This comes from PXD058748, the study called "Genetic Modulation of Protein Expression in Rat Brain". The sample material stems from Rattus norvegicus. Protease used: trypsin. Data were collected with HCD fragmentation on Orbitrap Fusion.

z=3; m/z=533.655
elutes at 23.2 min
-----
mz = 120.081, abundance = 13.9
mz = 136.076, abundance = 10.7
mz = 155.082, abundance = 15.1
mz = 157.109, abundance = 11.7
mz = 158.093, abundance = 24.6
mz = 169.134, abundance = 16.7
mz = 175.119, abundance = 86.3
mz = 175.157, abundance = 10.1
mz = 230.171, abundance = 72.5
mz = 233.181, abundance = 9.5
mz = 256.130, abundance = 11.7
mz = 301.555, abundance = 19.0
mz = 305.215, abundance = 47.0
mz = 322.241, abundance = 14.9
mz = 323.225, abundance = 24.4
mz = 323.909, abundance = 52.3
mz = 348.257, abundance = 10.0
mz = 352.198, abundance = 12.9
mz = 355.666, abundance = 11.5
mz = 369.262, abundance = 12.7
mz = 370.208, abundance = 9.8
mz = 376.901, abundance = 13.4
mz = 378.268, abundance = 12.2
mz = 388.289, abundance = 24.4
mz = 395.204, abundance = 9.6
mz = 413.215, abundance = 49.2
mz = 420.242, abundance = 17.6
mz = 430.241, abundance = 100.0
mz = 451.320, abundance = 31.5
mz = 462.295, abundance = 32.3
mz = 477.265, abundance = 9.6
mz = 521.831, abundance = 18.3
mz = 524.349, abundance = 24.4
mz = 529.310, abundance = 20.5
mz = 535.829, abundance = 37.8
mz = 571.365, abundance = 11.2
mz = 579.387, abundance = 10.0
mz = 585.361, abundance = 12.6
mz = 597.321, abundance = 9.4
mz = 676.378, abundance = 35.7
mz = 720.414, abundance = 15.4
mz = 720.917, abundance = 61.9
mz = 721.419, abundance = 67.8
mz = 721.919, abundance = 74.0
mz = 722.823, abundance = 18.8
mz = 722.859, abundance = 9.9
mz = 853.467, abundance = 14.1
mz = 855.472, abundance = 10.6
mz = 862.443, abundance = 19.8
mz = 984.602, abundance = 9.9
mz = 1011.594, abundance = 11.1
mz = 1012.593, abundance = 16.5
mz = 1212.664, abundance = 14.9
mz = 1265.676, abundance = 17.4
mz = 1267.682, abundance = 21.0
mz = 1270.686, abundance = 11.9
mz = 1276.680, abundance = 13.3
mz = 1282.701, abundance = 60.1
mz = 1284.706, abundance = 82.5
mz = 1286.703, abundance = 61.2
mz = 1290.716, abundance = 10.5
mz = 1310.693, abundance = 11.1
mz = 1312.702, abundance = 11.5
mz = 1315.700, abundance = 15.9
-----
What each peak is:
* 175.119 = y(1) +R
* 430.241 = y(4) +PGT
* 529.310 = y(5) +V
* 676.378 = y(6) +F
* 862.443 = y(8) +GE
* 369.262 = b(1)++ +(tmtpro)-K(tmtpro)
* 462.295 = b(3)++ +GE
* 535.829 = b(4)++ +F
* 585.361 = b(5)++ +V
* 157.109 = y(1)-H2O
* 158.093 = y(1)-NH3
* 413.215 = y(4)-NH3
* 256.130 = int. PGT
* 120.081 = immonium F
* 305.215 = cleaved tag
Proposed peptide: (tmtpro)-K(tmtpro)GEFVPGTR (confidence 99%)
Mods: a TMTpro tag on the N-terminus and a TMTpro tag on K1; Molecular formula: C60[13C]14H121N15[15N]4O19; Bond coverage: 5 of 8; Protein: RNA-binding protein Nova-1 (Nova1, Q80WA4); Residues: 435-443; Taxon: Rattus norvegicus; Neutral mass: 1597.943 Da